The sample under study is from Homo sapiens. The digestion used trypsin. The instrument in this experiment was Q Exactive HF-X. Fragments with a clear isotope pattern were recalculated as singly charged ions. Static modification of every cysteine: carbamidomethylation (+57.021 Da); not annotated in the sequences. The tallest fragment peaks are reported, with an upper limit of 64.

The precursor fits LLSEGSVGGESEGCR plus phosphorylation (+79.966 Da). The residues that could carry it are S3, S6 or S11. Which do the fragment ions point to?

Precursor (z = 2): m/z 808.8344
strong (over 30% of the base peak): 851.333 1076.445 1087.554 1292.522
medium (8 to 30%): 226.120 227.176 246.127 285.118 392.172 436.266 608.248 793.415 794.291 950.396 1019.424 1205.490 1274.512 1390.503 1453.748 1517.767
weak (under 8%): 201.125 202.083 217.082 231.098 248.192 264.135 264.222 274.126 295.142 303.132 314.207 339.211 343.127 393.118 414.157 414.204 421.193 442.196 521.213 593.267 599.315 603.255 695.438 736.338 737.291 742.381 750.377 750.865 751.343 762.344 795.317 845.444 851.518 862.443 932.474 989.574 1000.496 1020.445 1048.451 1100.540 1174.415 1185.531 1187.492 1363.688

Fits S6, not S3: b(3) at 314.207 and y(11) at 1174.415. On the basis of y(5) at 608.248, y(8) at 851.333 and y(9) at 950.396, the site that fits is S6, not S11. LLSEGS[Phospho]VGGESEGCR, with S6 as the site.

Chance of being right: 0.99
Peak assignments: 201.125 (int(LS)), 217.082 (int(SE)), 227.176 (b(2)), 314.207 (b(3)), 392.172 (y(3)), 521.213 (y(4)), 603.255 (y(12)-H3PO4^2), 608.248 (y(5)), 737.291 (y(6)), 851.333 (y(8)), 950.396 (y(9)), 1019.424 (y(10)-H3PO4), 1076.445 (y(11)-H3PO4), 1174.415 (y(11)), 1205.490 (y(12)-H3PO4), 1292.522 (y(13)-H3PO4), 1390.503 (y(13))